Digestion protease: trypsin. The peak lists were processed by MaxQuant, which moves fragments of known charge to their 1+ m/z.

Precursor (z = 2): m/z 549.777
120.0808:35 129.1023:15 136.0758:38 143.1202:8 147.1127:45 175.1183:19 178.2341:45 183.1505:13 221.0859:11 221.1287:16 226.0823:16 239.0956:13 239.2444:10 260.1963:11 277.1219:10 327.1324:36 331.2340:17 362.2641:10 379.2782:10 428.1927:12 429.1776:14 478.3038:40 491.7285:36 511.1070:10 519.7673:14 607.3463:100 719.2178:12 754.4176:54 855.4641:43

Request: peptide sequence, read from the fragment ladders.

The precursor ion at m/z 549.777 carries charge 2+, so its neutral mass is 1097.539 Da.

Starting from water plus a proton (19.018), the y series reads from the C-terminus:
y1 147.1127: +128.0949 = K
y2 260.1963: +113.0836 = L/I
y3 331.2340: +71.0377 = A
y4 478.3038: +147.0698 = F
y5 607.3463: +129.0425 = E
y6 754.4176: +147.0713 = F
y7 855.4641: +101.0465 = T
From the final y ion to the whole peptide (MH+): 243.08 = a gap that could be D + Q, or E + N, or G + W

Result: [243.08]TFEFALK, incomplete where a mass is shown. Any L could be I.

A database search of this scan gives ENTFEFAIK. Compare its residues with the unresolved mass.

Gap 243.08 -> EN (243.086)
The whole peptide comes to 1097.539 Da, against 1097.539 measured.

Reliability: 99%
Interpreted peaks: 147.11 [y1+], 260.20 [y2+], 331.23 [y3+], 478.30 [y4+], 607.35 [y5+], 754.42 [y6+], 855.46 [y7+], 129.10 [y1-H2O+], 226.08 [b2-H2O+], 327.13 [b3-H2O+], 120.08 [imm(F)]